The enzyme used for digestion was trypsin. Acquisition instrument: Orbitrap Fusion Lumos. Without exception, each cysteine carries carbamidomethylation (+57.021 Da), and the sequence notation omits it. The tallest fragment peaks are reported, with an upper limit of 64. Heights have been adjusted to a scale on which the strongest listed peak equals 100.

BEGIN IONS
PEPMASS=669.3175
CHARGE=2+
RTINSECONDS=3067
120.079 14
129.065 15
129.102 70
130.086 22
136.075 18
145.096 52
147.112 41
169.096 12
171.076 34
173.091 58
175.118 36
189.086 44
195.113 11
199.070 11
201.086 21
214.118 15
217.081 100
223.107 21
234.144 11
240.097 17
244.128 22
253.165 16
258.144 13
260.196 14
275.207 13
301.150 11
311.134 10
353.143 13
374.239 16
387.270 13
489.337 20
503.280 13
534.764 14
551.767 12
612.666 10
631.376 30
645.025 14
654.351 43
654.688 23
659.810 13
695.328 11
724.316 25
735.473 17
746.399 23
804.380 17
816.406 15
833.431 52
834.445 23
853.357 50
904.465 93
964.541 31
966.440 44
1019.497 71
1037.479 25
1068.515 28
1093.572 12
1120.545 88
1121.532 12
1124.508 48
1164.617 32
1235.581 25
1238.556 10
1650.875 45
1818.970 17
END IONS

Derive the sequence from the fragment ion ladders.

For precursor m/z 669.3175 and charge 2+: neutral mass 1336.620 Da.

y ions in order from the C-terminus, measured from water plus a proton (19.018):
y1 175.118: +156.100 = R
y 724.316: +549.198 = an open gap
y 853.357: +129.041 = E
y 966.440: +113.083 = L/I
y 1037.479: +71.039 = A
y 1124.508: +87.029 = S
y 1238.556: +114.048 = N
Intact peptide (MH+) less the final y ion: 99.07 = V

b series, read from the N-terminus, starting from a proton (1.007):
b2 214.118: +213.111 = a gap that fits G + R, or N + V (order open)
b3 301.150: +87.032 = S

Combined: VNSALE[549.198]R. These steps give only the mass of each gap. L stands for leucine or isoleucine, which have the same mass.

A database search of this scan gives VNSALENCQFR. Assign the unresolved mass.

549.198 = NC[Carbamidomethyl]QF (calculated 549.201)
Calculated mass 1336.619 Da; observed 1336.620 Da.

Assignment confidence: near certain, 99%
Ion assignments:
175.118 → y1 +R
724.316 → y5
853.357 → y6 +E
966.440 → y7 +L
1037.479 → y8 +A
1124.508 → y9 +S
1238.556 → y10 +N
214.118 → b2 +VN
301.150 → b3 +S
120.079 → imm F
Likely interfering peptide: TDTDASDKENLK, charge 2, m/z 668.81; its peaks: y1 147.112, b2 217.081, y2 260.196, y3 374.239, y4 503.280, y5 631.376, y6 746.399, y7 833.431, y8 904.465, y9 1019.497, y10 1120.545